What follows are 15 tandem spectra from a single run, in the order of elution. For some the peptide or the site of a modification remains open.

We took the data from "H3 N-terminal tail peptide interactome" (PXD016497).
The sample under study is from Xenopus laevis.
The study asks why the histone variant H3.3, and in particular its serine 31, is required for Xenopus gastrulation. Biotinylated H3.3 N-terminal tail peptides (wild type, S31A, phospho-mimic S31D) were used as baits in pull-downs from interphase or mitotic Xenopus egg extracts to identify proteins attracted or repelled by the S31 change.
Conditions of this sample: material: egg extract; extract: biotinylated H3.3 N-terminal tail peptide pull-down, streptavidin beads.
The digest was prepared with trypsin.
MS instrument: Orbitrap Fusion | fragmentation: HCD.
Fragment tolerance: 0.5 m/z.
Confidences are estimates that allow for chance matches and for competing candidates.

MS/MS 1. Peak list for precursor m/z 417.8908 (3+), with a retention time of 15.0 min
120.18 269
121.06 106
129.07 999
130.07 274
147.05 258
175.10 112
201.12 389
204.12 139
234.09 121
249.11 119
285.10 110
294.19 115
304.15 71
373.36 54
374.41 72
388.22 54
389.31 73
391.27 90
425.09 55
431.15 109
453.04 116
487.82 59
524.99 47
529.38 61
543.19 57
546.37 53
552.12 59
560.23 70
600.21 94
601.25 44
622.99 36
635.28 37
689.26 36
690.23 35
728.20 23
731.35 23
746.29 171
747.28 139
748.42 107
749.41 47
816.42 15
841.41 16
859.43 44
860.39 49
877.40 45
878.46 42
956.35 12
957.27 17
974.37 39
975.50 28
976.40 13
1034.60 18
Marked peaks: 129.07 y1-H2O, 147.05 y1, 249.11 a2, 373.36 y7++, 389.31 b7++, 529.38 y5-NH3, 546.37 y5, 635.28 b5, 974.37 b9-H2O
Proposed peptide: LYDDKAATNIK [0.95]
Elemental formula: C55H90N14O19
Precursor error: -0.1 ppm
Intensity explained: 32%
Bonds covered: 5 of 10

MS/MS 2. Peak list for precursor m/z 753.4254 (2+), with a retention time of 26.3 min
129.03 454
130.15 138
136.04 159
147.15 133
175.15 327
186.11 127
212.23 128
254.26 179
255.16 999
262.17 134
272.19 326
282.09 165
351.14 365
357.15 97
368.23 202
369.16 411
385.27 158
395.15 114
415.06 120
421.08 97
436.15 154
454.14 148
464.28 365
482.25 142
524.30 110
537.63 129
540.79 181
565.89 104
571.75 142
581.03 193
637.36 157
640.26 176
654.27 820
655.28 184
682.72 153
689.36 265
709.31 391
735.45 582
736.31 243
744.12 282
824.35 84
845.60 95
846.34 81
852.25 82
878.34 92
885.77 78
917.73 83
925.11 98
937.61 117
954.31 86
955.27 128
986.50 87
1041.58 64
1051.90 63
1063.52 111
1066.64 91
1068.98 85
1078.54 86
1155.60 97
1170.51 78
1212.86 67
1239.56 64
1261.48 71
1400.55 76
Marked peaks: 175.15 y1, 368.23 y3-NH3, 385.27 y3, 464.28 y4-H2O, 482.25 y4, 581.03 b5, 709.31 b6, 937.61 b8
Proposed peptide: HDSLKKIDSPPIR [0.40]; else KSKANVWLIDFGK [0.10]

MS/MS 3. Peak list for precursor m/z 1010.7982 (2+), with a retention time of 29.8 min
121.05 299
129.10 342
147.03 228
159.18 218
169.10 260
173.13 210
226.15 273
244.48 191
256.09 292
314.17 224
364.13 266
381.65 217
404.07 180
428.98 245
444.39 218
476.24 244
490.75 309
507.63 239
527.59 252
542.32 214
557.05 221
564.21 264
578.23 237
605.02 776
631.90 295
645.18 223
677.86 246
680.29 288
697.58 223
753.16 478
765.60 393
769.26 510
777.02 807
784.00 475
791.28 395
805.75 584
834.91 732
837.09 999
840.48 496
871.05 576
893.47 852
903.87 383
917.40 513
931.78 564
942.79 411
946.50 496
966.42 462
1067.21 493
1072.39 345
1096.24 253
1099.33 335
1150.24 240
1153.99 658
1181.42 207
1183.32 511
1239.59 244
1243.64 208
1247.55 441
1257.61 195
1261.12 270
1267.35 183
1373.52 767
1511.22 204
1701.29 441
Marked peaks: -
Proposed peptide: unassigned

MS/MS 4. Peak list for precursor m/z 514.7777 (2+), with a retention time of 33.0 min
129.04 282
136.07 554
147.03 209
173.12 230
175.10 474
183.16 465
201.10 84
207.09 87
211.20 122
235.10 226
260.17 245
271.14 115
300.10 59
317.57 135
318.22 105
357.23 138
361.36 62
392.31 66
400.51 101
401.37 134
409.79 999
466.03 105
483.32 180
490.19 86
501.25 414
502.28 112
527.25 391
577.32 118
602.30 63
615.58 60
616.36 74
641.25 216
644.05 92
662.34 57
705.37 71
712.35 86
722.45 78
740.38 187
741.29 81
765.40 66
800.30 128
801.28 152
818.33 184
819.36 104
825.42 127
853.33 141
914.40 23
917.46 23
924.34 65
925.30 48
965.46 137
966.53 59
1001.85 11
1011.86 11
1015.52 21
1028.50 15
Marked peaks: 129.04 y1-H2O, 147.03 y1, 201.10 a2, 211.20 b2-H2O, 260.17 y2, 357.23 y6++, 527.25 b5, 616.36 y5, 641.25 b6, 800.30 y7, 914.40 y8
Proposed peptide: NNSPNNKLK [0.95]
Elemental formula: C42H73N15O15
Precursor error: -0.2 ppm
Intensity explained: 22%
Bonds covered: 8 of 8

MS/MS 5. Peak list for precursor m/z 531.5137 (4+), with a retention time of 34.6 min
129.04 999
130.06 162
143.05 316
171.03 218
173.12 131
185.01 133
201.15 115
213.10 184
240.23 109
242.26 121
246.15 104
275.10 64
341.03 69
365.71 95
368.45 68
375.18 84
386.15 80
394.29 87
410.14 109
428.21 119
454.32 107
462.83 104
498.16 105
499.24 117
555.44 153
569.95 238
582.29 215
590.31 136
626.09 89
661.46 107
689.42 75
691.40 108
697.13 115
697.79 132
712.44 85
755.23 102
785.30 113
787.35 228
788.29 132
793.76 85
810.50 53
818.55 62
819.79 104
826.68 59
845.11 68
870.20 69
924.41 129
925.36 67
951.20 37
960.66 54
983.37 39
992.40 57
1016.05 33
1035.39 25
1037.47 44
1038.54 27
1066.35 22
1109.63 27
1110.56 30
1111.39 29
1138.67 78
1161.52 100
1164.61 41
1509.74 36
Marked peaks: -
Proposed peptide: unassigned

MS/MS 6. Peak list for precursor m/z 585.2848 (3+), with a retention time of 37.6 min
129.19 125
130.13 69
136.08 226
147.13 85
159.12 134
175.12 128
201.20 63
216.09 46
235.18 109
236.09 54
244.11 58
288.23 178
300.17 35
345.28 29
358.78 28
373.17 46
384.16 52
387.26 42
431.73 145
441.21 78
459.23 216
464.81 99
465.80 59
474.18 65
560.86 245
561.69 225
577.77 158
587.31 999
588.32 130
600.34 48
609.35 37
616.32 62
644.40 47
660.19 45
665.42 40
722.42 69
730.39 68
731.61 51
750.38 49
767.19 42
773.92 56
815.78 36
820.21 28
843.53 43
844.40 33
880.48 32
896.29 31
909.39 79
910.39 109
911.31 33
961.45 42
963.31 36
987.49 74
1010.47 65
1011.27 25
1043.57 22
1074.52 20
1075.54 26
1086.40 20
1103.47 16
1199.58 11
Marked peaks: -
Proposed peptide: no reliable match

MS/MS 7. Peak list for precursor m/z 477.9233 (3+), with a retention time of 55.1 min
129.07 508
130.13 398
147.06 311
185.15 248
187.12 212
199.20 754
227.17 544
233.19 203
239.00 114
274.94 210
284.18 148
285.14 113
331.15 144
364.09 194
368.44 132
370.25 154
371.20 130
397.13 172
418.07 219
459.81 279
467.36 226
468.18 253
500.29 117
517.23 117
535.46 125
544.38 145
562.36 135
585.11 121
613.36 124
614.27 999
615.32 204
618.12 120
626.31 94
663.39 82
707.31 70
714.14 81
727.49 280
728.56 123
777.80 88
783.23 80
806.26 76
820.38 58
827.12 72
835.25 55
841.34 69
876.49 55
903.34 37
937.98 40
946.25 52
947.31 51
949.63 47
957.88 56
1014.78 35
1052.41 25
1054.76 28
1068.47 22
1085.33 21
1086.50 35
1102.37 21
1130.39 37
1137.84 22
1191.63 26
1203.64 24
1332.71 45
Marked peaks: 129.07 y1-H2O, 147.06 y1, 331.15 y3, 364.09 b6++, 418.07 y4, 468.18 y9++, 517.23 y10++, 618.12 y6, 727.49 b6, 728.56 b6 iso1, 820.38 y8
Proposed peptide: NQRVNDSISSAIK [0.80]

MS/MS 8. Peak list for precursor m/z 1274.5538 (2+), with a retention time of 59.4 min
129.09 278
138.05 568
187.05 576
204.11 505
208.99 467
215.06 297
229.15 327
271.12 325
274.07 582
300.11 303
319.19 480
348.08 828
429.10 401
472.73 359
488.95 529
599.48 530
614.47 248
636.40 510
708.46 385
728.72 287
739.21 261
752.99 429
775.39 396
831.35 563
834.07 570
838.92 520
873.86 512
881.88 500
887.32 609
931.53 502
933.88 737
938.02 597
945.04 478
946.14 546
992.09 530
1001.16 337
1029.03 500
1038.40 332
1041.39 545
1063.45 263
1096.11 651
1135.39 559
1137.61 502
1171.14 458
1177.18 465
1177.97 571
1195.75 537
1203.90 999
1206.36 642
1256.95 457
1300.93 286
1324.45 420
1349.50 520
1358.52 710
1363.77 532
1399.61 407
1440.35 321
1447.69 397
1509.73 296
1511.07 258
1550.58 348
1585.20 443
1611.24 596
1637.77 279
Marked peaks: 129.09 y1-H2O, 204.11 y2, 319.19 y3, 348.08 b3, 429.10 b4-H2O, 1063.45 y10, 1135.39 b11-H2O, 1324.45 y13, 1509.73 y15
Proposed peptide: EMSVLGDSGYNASSSDLQDSSVDGK [0.90]
Elemental formula: C102H162N28O46S
Precursor error: +0.5 ppm
Intensity explained: 13%
Bonds covered: 6 of 24

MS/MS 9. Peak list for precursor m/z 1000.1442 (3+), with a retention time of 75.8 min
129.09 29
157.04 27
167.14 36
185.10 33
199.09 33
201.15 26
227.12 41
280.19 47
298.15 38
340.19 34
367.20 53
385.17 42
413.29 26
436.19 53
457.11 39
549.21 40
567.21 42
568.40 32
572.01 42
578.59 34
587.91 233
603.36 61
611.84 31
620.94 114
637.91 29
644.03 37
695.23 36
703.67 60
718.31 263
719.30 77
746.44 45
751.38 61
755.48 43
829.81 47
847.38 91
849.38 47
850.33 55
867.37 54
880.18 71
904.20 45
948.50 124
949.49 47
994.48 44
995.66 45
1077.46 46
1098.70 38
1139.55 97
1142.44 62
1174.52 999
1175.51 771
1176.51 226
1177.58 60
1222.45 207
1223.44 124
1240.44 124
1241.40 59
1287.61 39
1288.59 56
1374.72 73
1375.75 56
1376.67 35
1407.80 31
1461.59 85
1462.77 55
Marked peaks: -
Proposed peptide: no peptide assigned

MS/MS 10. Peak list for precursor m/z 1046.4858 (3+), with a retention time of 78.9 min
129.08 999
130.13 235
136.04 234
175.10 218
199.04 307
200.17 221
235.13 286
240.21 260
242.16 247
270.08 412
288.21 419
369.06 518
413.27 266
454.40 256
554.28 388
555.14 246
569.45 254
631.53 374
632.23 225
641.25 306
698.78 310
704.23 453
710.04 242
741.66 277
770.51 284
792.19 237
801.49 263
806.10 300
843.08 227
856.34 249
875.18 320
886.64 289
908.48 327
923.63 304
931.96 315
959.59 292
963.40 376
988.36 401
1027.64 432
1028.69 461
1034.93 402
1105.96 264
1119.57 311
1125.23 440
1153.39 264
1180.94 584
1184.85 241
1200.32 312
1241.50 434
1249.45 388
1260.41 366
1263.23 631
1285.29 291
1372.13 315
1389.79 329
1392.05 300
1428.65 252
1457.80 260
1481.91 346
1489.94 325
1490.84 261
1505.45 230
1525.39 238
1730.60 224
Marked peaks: -
Proposed peptide: no confident match

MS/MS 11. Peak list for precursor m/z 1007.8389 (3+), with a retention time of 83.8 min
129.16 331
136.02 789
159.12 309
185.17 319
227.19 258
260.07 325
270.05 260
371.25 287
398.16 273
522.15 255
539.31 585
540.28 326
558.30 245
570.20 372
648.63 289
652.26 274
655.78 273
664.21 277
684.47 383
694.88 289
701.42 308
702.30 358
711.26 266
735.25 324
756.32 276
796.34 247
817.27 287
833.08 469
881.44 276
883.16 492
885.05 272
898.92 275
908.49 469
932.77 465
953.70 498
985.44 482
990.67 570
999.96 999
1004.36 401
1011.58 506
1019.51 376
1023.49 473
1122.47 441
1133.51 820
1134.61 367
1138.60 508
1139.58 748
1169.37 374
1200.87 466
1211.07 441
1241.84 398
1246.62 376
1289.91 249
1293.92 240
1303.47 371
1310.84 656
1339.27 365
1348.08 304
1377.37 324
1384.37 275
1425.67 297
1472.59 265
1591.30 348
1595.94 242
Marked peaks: -
Proposed peptide: unknown

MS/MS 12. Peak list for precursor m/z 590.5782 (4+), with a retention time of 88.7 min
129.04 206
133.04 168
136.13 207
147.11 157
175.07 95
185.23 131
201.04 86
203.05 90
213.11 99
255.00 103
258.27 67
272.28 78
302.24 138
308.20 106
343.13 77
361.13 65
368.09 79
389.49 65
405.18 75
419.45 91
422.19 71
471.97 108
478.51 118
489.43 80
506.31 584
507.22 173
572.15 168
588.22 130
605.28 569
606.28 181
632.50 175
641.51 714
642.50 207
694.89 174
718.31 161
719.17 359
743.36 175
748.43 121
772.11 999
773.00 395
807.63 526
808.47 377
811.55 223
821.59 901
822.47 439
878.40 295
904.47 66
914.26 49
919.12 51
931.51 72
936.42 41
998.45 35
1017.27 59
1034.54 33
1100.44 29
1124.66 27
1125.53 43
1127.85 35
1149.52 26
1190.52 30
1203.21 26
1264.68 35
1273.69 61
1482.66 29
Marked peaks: 129.04 a1, 175.07 y1, 255.00 y2-NH3, 272.28 y2, 506.31 y4, 507.22 y4 iso1, 588.22 y5-NH3, 605.28 y5, 606.28 y5 iso1, 632.50 b11-H2O++, 641.51 b11++, 718.31 y6, 743.36 b13++, 772.11 b14++, 821.59 b15++, 878.40 b16++, 931.51 y9, 1190.52 y11-NH3, 1264.68 b11-NH3
Proposed peptide: RGQVLREIAEEFGGVIVSFPR [0.99]
Elemental formula: C106H171N31O30
Precursor error: +1.2 ppm
Intensity explained: 50%
Bonds covered: 9 of 20

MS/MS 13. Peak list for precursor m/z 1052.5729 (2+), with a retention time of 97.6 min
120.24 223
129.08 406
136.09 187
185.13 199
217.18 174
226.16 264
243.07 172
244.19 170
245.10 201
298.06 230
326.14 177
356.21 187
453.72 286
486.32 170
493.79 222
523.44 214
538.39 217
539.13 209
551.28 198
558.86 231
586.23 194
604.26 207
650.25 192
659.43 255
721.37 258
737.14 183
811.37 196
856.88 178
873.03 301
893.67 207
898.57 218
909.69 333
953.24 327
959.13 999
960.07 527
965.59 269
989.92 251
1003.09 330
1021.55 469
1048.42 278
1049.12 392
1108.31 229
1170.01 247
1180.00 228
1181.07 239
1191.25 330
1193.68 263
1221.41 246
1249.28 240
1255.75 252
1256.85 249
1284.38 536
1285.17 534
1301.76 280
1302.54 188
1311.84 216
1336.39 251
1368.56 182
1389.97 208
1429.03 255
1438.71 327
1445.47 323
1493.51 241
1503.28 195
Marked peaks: -
Proposed peptide: no peptide assigned

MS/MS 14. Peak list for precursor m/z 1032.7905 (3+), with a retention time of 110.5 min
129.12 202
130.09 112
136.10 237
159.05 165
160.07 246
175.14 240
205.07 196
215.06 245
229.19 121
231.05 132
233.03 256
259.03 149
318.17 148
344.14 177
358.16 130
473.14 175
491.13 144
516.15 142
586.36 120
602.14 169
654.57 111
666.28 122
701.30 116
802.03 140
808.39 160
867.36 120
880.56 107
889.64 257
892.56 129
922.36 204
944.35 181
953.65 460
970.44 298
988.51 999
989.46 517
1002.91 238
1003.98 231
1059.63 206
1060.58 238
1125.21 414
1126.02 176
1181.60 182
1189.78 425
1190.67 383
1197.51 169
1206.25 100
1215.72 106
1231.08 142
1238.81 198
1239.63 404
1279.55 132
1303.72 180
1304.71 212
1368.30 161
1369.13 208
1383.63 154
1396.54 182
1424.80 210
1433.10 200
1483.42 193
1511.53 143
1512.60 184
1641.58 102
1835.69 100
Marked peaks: -
Proposed peptide: no peptide assigned

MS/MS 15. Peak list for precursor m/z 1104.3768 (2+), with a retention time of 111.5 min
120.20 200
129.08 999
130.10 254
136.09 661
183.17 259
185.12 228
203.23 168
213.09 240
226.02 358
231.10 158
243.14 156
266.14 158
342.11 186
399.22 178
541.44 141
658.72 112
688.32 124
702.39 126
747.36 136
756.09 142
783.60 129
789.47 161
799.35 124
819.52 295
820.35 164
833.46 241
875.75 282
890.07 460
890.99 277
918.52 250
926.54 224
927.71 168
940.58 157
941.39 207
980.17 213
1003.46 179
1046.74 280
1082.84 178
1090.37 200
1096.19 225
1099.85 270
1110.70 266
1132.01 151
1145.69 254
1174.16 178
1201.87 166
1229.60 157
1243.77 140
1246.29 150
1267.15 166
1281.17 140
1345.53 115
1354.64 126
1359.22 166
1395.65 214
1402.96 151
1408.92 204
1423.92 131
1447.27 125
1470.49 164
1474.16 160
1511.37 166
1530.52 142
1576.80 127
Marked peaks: -
Proposed peptide: not identified